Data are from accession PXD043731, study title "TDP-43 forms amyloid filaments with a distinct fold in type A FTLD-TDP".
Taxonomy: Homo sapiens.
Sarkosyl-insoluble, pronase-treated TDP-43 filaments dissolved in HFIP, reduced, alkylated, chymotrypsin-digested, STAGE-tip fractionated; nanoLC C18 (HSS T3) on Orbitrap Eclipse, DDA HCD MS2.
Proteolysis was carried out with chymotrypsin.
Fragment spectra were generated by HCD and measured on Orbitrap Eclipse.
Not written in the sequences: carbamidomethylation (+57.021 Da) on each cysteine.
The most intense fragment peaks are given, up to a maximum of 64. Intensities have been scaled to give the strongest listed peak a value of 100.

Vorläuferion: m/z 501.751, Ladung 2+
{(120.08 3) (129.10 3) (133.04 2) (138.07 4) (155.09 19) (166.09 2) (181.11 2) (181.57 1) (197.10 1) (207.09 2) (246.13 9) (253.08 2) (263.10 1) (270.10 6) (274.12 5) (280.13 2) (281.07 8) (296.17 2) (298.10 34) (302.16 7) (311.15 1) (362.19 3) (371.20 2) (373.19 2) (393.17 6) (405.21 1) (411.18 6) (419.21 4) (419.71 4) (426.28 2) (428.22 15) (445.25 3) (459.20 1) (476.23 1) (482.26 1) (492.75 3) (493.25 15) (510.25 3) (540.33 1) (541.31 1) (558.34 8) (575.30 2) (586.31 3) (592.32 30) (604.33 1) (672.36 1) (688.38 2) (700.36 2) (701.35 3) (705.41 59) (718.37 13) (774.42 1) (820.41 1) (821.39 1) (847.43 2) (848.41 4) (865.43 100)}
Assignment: HCIVGRNF
Assignment confidence: very high, 99%
Runners-up: n/a
Mods: only the fixed ones
Formula: C43H67N15O11S
Calculated monoisotopic mass: 1001.4865 Da
Matched intensity: 72%
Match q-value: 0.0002
Order not fixed by the main ion series: G5-R6
Fragment matches: 166.09 -> y1+, 280.13 -> y2+, 493.25 -> y4+, 592.32 -> y5+, 705.41 -> y6+, 865.43 -> y7+, 298.10 -> b2+, 411.18 -> b3+, 510.25 -> b4+, 362.19 -> b6++, 419.21 -> b7++, 263.10 -> y2-NH3+, 476.23 -> y4-NH3+, 575.30 -> y5-NH3+, 688.38 -> y6-NH3+, 848.41 -> y7-NH3+, 393.17 -> b3-H2O+, 270.10 -> a2+, 482.26 -> a4+, 492.75 -> parent-H2O++, 246.13 -> internal CI-CO, 274.12 -> internal CI, 373.19 -> internal CIV, 426.28 -> internal IVGR, 120.08 -> Imm-F, 133.04 -> Imm-C(cam)